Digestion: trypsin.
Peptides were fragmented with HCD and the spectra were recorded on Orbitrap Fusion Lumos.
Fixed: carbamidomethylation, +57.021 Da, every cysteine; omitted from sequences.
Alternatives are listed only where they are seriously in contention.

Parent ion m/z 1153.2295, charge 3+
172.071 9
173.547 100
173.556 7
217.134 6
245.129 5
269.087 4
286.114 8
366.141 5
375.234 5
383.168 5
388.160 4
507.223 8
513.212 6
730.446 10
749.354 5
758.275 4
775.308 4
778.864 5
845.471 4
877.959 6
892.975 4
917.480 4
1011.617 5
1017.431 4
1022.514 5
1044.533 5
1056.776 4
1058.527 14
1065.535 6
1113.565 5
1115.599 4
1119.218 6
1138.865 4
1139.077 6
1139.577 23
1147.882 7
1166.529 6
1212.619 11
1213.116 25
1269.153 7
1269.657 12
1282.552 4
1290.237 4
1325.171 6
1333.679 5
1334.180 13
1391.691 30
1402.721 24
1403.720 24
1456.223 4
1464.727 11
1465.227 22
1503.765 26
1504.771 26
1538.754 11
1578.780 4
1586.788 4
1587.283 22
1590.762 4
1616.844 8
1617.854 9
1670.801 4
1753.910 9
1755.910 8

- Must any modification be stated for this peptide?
  None.

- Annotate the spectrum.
  375.234	y(3) +SIR
730.446	y(6) +EII
845.471	y(7) +D
1402.721	y(12)
1503.765	y(13) +T
1616.844	y(14) +I
1753.910	y(15) +H
1139.077	y(19)(2+)
1212.619	y(20)(2+) +F
1269.153	y(21)(2+) +L
1333.679	y(22)(2+) +E
1464.727	y(24)(2+) +FD
1586.788	y(26)(2+) +PF
172.071	b(2) +GN
286.114	b(3) +N
383.168	b(4) +P
1325.171	y(22)-17(2+)
1456.223	y(24)-17(2+)
269.087	b(3)-17
366.141	b(4)-17
513.212	b(5)-17
775.308	b(7)-17
1017.431	b(9)-17
507.223	internal-PFFD
749.354	internal-PFFDEL
1213.116	y(20)(2+) iso1
1269.657	y(21)(2+) iso1
1334.180	y(22)(2+) iso1
1403.720	y(12) iso1
1465.227	y(24)(2+) iso1
1504.771	y(13) iso1
1617.854	y(14) iso1

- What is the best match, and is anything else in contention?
  GNNPFFDELFFYNVHITPSELMDEIISIR (firm, 98%)

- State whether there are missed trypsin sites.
  No, none.

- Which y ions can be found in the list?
  y3, y6, y7, y12, y13, y14, y15, y19, y20, y21, y22, y24 and y26.